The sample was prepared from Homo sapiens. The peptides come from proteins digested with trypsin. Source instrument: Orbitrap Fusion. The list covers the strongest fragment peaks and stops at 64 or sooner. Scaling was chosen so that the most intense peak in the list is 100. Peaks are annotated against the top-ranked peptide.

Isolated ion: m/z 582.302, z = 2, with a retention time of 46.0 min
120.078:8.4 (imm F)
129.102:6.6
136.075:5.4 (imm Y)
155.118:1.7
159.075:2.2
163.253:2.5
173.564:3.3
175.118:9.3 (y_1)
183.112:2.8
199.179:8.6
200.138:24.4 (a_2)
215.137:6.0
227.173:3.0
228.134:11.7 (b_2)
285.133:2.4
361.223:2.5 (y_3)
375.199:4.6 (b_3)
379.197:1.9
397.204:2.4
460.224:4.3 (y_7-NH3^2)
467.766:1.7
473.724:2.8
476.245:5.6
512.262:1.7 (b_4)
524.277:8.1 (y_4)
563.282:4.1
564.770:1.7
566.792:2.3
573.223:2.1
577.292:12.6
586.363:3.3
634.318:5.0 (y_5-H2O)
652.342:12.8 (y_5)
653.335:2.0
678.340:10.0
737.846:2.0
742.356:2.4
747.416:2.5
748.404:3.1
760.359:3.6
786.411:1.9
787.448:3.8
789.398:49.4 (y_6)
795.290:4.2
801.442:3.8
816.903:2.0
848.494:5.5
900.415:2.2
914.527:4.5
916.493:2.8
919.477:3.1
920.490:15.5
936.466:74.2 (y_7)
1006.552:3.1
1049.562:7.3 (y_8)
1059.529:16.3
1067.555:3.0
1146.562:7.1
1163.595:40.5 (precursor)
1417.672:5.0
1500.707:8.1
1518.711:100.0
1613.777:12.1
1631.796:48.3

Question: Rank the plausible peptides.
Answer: NIFHQYSVR (almost certain)

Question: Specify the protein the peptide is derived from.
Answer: Protein S100-A12 (S100A12, P80511), residues 13 to 21.

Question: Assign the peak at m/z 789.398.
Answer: m/z 789.398 = y_6; the last 6 residues (HQYSVR), charge 1+.

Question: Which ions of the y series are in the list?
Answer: y1, y3, y4, y5, y6, y7 and y8.

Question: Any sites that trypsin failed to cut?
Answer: No.